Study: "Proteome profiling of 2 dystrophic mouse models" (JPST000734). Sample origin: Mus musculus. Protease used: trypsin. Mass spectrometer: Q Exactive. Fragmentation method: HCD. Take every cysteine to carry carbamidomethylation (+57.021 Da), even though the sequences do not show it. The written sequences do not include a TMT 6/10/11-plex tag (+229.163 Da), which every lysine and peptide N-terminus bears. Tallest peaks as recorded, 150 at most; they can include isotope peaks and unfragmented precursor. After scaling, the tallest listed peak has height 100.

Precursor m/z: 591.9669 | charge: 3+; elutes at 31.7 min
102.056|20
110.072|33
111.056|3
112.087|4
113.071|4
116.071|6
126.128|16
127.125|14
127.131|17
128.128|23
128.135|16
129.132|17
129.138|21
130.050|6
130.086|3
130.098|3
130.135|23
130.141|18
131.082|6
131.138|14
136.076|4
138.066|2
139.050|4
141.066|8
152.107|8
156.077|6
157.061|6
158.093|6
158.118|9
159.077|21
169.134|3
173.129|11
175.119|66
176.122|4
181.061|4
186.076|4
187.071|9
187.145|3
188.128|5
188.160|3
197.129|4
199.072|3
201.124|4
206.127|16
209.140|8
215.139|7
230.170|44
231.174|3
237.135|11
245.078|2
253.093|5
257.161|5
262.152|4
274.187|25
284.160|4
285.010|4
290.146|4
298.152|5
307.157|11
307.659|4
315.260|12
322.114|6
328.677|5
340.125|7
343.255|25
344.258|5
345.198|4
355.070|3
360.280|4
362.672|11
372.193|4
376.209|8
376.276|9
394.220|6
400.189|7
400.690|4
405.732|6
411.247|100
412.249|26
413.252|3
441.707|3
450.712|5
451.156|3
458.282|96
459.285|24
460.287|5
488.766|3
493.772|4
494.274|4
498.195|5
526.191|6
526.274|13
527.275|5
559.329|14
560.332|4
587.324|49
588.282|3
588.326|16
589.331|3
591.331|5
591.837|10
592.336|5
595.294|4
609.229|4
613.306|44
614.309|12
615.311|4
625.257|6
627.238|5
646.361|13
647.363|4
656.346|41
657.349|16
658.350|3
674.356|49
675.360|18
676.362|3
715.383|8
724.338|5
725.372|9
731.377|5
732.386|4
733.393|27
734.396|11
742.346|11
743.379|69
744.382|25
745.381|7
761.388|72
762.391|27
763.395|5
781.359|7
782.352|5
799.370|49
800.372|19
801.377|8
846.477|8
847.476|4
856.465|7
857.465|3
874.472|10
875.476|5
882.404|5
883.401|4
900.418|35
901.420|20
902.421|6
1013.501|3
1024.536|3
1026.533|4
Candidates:
- IDESSLTGESDHVR, 99%
Formula: C70[13C]4H121N20[15N]O29
Theoretical neutral mass: 1772.8744 Da
Error: +2.5 ppm
Share of listed intensity explained: 87%
Bond coverage: 13 of 13
Observed mass: 1772.879 Da
Explained peaks: 102.056 -> immonium E | 110.072 -> immonium H | 112.087 -> immonium R-NH3 | 126.128 -> reporter ion | 127.125 -> reporter ion | 127.131 -> reporter ion | 128.128 -> reporter ion | 128.135 -> reporter ion | 129.132 -> reporter ion | 129.138 -> reporter ion | 130.135 -> reporter ion | 130.141 -> reporter ion | 131.082 -> internal TG-CO | 131.138 -> reporter ion | 141.066 -> internal TG-H2O | 158.093 -> y_1-NH3 | 159.077 -> internal TG | 173.129 -> internal SL-CO | 175.119 -> y_1 | 176.122 -> y_1 iso1 | 187.071 -> internal GE | 187.145 -> internal LT-CO | 197.129 -> internal LT-H2O | 201.124 -> internal SL | 206.127 -> y_3++ | 209.140 -> internal HV-CO | 215.139 -> internal LT | 230.170 -> tag ion | 231.174 -> tag ion iso1 | 237.135 -> internal HV | 245.078 -> internal DE | 253.093 -> internal DH | 257.161 -> y_2-NH3 | 274.187 -> y_2 | 298.152 -> y_5-H2O++ | 307.157 -> y_5++ | 307.659 -> y_5++ iso1 | 315.260 -> a_1 | 322.114 -> internal SDH-H2O | 340.125 -> internal SDH | 343.255 -> b_1 | 344.258 -> b_1 iso1 | 362.672 -> y_6-H2O++ | 394.220 -> y_3-NH3 | 400.189 -> y_7++ | 400.690 -> y_7++ iso1 | 411.247 -> y_3 | 412.249 -> y_3 iso1 | 413.252 -> y_3 iso2 | 441.707 -> y_8-H2O++ | 450.712 -> y_8++ | 458.282 -> b_2 | 459.285 -> b_2 iso1 | 460.287 -> b_2 iso2 | 526.274 -> y_4 | 527.275 -> y_4 iso1 | 559.329 -> a_3 | 560.332 -> a_3 iso1 | 587.324 -> b_3 | 588.326 -> b_3 iso1 | 589.331 -> b_3 iso2 | 595.294 -> y_5-H2O | 613.306 -> y_5 | 614.309 -> y_5 iso1 | 615.311 -> y_5 iso2 | 646.361 -> a_4 | 647.363 -> a_4 iso1 | 656.346 -> b_4-H2O | 657.349 -> b_4-H2O iso1 | 658.350 -> b_4-H2O iso2 | 674.356 -> b_4 | 675.360 -> b_4 iso1 | 676.362 -> b_4 iso2 | 724.338 -> y_6-H2O | 733.393 -> a_5 | 734.396 -> a_5 iso1 | 742.346 -> y_6 | 743.379 -> b_5-H2O | 744.382 -> b_5-H2O iso1 | 745.381 -> b_5-H2O iso2 | 761.388 -> b_5 | 762.391 -> b_5 iso1 | 763.395 -> b_5 iso2 | 781.359 -> y_7-H2O | 799.370 -> y_7 | 800.372 -> y_7 iso1 | 801.377 -> y_7 iso2 | 846.477 -> a_6 | 847.476 -> a_6 iso1 | 856.465 -> b_6-H2O | 857.465 -> b_6-H2O iso1 | 874.472 -> b_6 | 875.476 -> b_6 iso1 | 882.404 -> y_8-H2O | 883.401 -> y_8-H2O iso1 | 900.418 -> y_8 | 901.420 -> y_8 iso1 | 902.421 -> y_8 iso2 | 1013.501 -> y_9